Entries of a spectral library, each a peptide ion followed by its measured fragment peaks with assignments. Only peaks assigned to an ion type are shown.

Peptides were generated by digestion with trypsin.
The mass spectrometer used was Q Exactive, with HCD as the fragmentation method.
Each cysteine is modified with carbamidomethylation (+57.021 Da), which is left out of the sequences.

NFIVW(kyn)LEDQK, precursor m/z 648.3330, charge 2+
101.072	5	Imm-Q
102.055	6	Imm-E
120.081	66	Imm-F
129.103	13	y1-18
130.087	8	y1-17
147.113	12	y1
159.092	4	Imm-W
185.165	8	int IV-28
213.160	5	int IV
233.167	6	int FI-28
234.124	100	a2
257.162	8	y2-18
258.145	13	y2-17
261.161	4	int FI
262.119	65	b2
275.172	18	y2
290.152	6	int VW(kyn)
347.205	4	a3
357.192	6	b3-18
358.176	5	b3-17
375.203	46	b3
390.199	16	y3
403.237	7	int IVW(kyn)
501.231	6	y4-18
519.242	18	y4
632.327	21	y5
805.375	13	y6-17
822.401	28	y6
903.464	4	y7-18
904.448	4	y7-17
921.470	54	y7
1034.555	31	y8
Est. probability: 90%

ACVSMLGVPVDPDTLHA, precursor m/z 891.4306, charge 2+
110.072	22	Imm-H
133.043	14	Imm-C(cam)
204.081	28	a2
227.115	17	y2
232.075	89	b2
331.145	9	b3
400.166	9	b4-18
564.279	9	int PDTLH
653.327	60	y6
964.475	100	y9
1063.536	11	y10
1120.562	31	y11
1233.639	10	y12
1451.706	19	y14
Est. probability: 99%

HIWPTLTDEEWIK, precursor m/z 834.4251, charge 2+
110.072	50	Imm-H
129.103	15	y1-18
130.087	10	y1-17
147.113	21	y1
159.092	25	Imm-W
197.128	8	int TL-18
215.140	8	int TL
223.156	100	a2
251.151	90	b2
260.198	13	y2
419.220	36	b3-18
437.230	30	b3
616.311	5	y10^2+
704.361	9	y5
709.350	12	y11^2+
920.440	11	y7
1214.604	11	y10-17
1222.583	14	b10
1231.622	60	y10
1417.699	72	y11
Est. probability: 99%

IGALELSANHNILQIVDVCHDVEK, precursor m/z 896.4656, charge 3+
101.072	30	Imm-Q
110.072	41	Imm-H
130.087	22	y1-17
133.044	20	Imm-C(cam)
147.113	32	y1
171.113	58	b2
242.150	100	b3
371.194	41	int GALE
484.276	31	b5
560.791	26	b11^2+
617.337	37	b12^2+
737.902	22	b14^2+
787.328	27	y6
886.407	32	y7
1001.437	68	y8
1046.028	30	y18^2+
1100.509	64	y9
1120.575	20	b11
1158.586	20	y20-17^2+
1167.092	27	y20^2+
1213.586	37	y10
1233.662	23	b12
1346.738	20	b13
Est. probability: 99%

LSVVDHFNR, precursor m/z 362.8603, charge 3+
110.072	52	Imm-H
120.081	100	Imm-F
173.129	24	a2
175.119	93	y1
201.125	8	b2
287.149	35	y4^2+
344.663	27	y5^2+
394.196	26	y6^2+
436.230	36	y3
487.250	7	y8^2+
573.290	50	y4
688.316	58	y5
787.385	44	y6
Est. probability: 99%